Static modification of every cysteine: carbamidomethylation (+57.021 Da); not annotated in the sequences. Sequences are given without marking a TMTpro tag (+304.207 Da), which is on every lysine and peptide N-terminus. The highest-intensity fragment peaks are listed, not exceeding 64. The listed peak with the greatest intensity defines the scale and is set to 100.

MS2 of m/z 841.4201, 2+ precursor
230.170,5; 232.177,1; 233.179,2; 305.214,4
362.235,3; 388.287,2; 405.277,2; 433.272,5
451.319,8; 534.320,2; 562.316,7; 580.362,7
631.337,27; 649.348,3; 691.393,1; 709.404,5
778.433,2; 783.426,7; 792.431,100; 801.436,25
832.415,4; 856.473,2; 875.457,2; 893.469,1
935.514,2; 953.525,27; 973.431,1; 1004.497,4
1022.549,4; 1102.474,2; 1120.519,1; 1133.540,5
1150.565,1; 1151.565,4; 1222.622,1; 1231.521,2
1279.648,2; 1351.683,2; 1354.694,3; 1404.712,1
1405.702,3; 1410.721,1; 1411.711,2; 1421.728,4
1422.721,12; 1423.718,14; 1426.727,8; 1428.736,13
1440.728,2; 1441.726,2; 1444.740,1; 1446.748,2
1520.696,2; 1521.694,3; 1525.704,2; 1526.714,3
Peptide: GAES[Phospho]PFEEK
Reliability: 99%
Elemental formula: C59[13C]14H115N12[15N]4O26P
Precursor mass error: -0.0 ppm
Matched intensity: 62%
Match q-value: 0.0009
Source protein: Microtubule-associated protein 1B (MAP1B, P46821)
Residues: 1424-1432
Measured neutral mass: 1680.826 Da
Order not shown by the fragments: none
Fragment ions: 305.214 [intact tag], 362.235 [b1], 405.277 [a2], 433.272 [b2], 451.319 [y1], 534.320 [a3], 562.316 [b3], 580.362 [y2], 631.337 [b4-H3PO4], 691.393 [y3-H2O], 709.404 [y3], 792.431 [parent-H3PO4^2], 832.415 [parent-H2O^2], 856.473 [y4], 875.457 [b6-H3PO4], 935.514 [y5-H2O], 953.525 [y5], 973.431 [b6], 1004.497 [b7-H3PO4], 1022.549 [y6-H3PO4], 1102.474 [b7], 1120.519 [y6], 1133.540 [b8-H3PO4], 1222.622 [y8-H3PO4], 1231.521 [b8]

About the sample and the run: The sample was prepared from Homo sapiens. Conditions of this sample: run type: fraction series; extract: Fe-NTA phosphopeptide enrichment; fraction: 8. Peptides were produced with trypsin as the protease. Setup: Orbitrap Ascend, HCD.